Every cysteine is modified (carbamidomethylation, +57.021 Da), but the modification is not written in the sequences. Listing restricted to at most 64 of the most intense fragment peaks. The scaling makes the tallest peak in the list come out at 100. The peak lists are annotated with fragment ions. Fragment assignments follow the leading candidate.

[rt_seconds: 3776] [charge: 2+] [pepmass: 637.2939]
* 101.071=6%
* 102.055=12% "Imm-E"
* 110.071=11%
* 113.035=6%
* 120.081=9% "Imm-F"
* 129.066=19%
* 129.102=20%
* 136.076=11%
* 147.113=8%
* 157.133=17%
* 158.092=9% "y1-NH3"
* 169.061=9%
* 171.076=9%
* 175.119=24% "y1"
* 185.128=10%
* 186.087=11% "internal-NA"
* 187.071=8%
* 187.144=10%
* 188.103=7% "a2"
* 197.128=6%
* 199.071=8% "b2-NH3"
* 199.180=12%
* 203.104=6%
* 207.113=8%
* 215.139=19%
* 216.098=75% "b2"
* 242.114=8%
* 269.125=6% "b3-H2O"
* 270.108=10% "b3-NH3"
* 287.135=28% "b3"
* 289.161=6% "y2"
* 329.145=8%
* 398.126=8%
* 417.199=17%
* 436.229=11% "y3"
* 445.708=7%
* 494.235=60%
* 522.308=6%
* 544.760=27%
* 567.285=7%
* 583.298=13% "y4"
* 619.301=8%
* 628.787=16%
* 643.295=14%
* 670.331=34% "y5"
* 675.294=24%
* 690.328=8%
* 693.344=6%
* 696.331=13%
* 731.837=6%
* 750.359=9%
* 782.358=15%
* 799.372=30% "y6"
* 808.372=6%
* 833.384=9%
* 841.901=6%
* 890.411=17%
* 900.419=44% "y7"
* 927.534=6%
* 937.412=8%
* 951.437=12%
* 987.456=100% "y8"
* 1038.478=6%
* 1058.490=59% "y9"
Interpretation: TNASTESFFNR
Match probability: 0.99
Modifications: none
Molecular formula: C54H80N16O20
Calculated mass: 1272.5735 Da
Intensity explained: 48%
Neutral mass: 1272.573 Da

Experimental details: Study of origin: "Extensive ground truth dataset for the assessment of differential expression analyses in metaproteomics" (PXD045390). Digestion: trypsin. MS instrument: Orbitrap Exploris 480 | fragmentation: HCD.